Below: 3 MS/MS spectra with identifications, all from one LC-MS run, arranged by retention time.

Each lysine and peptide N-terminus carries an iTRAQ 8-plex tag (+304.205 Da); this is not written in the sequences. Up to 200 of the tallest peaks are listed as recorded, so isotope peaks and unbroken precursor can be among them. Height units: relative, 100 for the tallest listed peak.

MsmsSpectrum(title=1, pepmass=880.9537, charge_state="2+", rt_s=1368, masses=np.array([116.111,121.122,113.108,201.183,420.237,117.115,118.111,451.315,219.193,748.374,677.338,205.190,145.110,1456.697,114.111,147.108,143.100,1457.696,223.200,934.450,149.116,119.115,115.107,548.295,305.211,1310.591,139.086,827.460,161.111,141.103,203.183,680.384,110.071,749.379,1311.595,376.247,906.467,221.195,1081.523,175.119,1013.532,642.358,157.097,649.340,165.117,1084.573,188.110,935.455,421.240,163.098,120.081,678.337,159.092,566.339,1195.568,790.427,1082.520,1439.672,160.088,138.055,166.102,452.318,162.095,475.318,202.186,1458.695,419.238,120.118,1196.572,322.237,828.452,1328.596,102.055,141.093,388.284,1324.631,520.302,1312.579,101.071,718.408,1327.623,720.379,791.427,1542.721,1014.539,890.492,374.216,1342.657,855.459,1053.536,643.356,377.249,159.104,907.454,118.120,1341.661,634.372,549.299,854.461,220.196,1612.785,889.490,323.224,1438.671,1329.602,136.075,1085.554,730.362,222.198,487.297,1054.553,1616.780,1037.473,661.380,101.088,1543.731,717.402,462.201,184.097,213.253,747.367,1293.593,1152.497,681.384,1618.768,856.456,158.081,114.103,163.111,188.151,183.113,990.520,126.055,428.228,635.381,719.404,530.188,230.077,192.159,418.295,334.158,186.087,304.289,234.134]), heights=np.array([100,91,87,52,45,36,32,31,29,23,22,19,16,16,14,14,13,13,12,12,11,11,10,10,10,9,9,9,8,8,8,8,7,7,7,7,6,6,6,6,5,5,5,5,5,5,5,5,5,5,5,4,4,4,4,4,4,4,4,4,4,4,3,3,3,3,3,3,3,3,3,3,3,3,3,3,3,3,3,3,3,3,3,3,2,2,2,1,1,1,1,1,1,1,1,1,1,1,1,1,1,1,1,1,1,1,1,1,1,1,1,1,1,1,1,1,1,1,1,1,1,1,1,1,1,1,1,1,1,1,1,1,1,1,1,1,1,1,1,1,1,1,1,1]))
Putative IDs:
#1 DQEAWFNDK - 99%
Mass error: -3.5 ppm
Matched intensity: 62%
Assigned peaks: 451.32 is y(1), 566.34 is y(2), 680.38 is y(3), 827.46 is y(4), 1013.53 is y(5), 1084.57 is y(6), 1341.66 is y(8), 420.24 is b(1), 548.30 is b(2), 677.34 is b(3), 748.37 is b(4), 934.45 is b(5), 1081.52 is b(6), 1195.57 is b(7), 1310.59 is b(8), 1324.63 is y(8)-NH3, 730.36 is b(4)-H2O, 520.30 is a(2), 649.34 is a(3), 720.38 is a(4), 101.07 is imm(Q), 102.06 is imm(E), 159.09 is imm(W), 305.21 is intact tag, 113.11 is reporter ion, 114.10 is reporter ion, 114.11 is reporter ion, 115.11 is reporter ion, 116.11 is reporter ion, 117.12 is reporter ion, 118.11 is reporter ion, 118.12 is reporter ion, 119.12 is reporter ion, 120.12 is reporter ion, 121.12 is reporter ion, 421.24 is b(1)+i, 452.32 is y(1)+i, 549.30 is b(2)+i, 678.34 is b(3)+i, 681.38 is y(3)+i, 749.38 is b(4)+i, 935.46 is b(5)+i, 1014.54 is y(5)+i, 1082.52 is b(6)+i, 1196.57 is b(7)+i, 1311.60 is b(8)+i, 1342.66 is y(8)+i

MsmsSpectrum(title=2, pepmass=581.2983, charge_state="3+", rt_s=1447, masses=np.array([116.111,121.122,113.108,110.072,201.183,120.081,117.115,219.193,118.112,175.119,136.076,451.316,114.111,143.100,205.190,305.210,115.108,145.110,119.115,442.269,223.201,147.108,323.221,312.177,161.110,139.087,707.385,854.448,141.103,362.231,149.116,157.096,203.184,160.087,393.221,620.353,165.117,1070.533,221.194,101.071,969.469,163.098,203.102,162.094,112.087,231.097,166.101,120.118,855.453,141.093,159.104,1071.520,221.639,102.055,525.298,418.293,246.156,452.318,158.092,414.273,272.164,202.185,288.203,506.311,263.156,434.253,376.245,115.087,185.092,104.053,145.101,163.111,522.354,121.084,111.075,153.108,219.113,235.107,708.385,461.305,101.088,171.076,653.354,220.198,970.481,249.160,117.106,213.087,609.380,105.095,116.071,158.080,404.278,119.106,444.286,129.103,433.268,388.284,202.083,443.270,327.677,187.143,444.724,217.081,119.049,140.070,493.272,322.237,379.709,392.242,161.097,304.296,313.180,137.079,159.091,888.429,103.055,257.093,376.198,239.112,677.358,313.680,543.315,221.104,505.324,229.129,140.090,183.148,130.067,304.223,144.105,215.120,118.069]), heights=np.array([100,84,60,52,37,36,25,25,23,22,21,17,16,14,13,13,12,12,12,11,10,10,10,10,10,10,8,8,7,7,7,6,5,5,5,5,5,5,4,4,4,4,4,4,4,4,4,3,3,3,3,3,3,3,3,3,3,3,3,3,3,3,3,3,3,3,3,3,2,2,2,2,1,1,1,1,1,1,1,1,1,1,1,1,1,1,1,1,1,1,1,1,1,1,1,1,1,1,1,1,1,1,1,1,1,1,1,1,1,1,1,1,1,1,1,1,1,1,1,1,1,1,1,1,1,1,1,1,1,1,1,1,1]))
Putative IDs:
#1 HTETDFSNLFAR - 99%
Mass error: -0.4 ppm
Matched intensity: 57%
Assigned peaks: 175.12 is y(1), 246.16 is y(2), 393.22 is y(3), 506.31 is y(4), 620.35 is y(5), 707.39 is y(6), 854.45 is y(7), 969.47 is y(8), 1070.53 is y(9), 442.27 is b(1), 221.64 is b(1)^2, 543.32 is b(2), 272.16 is b(2)^2, 888.43 is b(5), 444.72 is b(5)^2, 158.09 is y(1)-NH3, 229.13 is y(2)-NH3, 376.20 is y(3)-NH3, 525.30 is b(2)-H2O, 263.16 is b(2)-H2O^2, 327.68 is b(3)-H2O^2, 414.27 is a(1), 102.06 is imm(E), 110.07 is imm(H), 112.09 is imm(R-NH3), 305.21 is intact tag, 113.11 is reporter ion, 114.11 is reporter ion, 115.11 is reporter ion, 116.11 is reporter ion, 117.11 is reporter ion, 117.12 is reporter ion, 118.11 is reporter ion, 119.11 is reporter ion, 119.12 is reporter ion, 120.12 is reporter ion, 121.12 is reporter ion, 111.08 is imm(H)+i, 443.27 is b(1)+i, 708.39 is y(6)+i, 855.45 is y(7)+i

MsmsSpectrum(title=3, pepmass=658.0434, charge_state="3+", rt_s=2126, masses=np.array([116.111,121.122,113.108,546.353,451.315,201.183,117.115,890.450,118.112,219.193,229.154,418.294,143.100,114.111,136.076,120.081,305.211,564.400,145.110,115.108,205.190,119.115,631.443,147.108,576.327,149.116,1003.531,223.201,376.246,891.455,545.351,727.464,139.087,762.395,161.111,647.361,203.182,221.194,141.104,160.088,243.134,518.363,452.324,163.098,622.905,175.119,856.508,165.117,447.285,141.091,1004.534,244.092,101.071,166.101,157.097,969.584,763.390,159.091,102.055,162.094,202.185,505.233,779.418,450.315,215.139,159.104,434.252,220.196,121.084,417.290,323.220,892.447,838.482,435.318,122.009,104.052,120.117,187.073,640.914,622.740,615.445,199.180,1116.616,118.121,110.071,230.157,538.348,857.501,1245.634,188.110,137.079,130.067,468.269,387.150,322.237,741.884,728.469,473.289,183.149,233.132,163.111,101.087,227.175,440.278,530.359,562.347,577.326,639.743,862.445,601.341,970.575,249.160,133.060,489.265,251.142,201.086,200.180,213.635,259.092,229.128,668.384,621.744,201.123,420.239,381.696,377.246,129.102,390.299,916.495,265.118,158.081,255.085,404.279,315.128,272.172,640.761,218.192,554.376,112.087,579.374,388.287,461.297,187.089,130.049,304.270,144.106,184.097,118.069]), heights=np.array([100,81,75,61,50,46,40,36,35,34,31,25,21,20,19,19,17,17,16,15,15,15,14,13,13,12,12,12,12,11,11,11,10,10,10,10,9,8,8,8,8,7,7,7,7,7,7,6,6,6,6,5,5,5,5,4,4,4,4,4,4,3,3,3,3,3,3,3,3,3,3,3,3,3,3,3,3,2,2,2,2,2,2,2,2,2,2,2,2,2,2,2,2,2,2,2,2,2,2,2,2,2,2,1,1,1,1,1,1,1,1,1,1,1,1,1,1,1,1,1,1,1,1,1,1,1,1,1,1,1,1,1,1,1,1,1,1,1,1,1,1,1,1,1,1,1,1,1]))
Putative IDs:
#1 AAEADQIIEYLK - 99%
Mass error: -2.8 ppm
Matched intensity: 52%
Assigned peaks: 451.32 is y(1), 564.40 is y(2), 727.46 is y(3), 856.51 is y(4), 969.58 is y(5), 376.25 is b(1), 447.29 is b(2), 576.33 is b(3), 647.36 is b(4), 762.40 is b(5), 890.45 is b(6), 1003.53 is b(7), 1116.62 is b(8), 420.24 is y(4)-NH3^2, 315.13 is internal ADQ, 387.15 is internal AEAD, 101.07 is imm(Q), 102.06 is imm(E), 136.08 is imm(Y), 305.21 is intact tag, 113.11 is reporter ion, 114.11 is reporter ion, 115.11 is reporter ion, 116.11 is reporter ion, 117.12 is reporter ion, 118.11 is reporter ion, 118.12 is reporter ion, 119.12 is reporter ion, 120.12 is reporter ion, 121.12 is reporter ion, 137.08 is imm(Y)+i, 377.25 is b(1)+i, 577.33 is b(3)+i, 728.47 is y(3)+i, 891.46 is b(6)+i, 1004.53 is b(7)+i

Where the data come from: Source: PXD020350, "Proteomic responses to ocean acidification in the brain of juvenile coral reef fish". The sample originates from Acanthochromis polyacanthus. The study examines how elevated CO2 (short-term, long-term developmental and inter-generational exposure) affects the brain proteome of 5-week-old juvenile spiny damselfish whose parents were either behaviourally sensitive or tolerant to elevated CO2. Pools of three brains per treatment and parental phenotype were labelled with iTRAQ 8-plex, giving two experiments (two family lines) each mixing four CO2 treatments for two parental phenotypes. Conditions of this sample: material: whole brain; time: juvenile, 5 weeks old; extract: protein, tryptic peptides, SCX fractionated; mixed channels: control and elevated CO2 (short-term, long-term, inter-generational) for sensitive and tolerant parental phenotypes. Protease for the digest: trypsin. Measured on Q Exactive HF.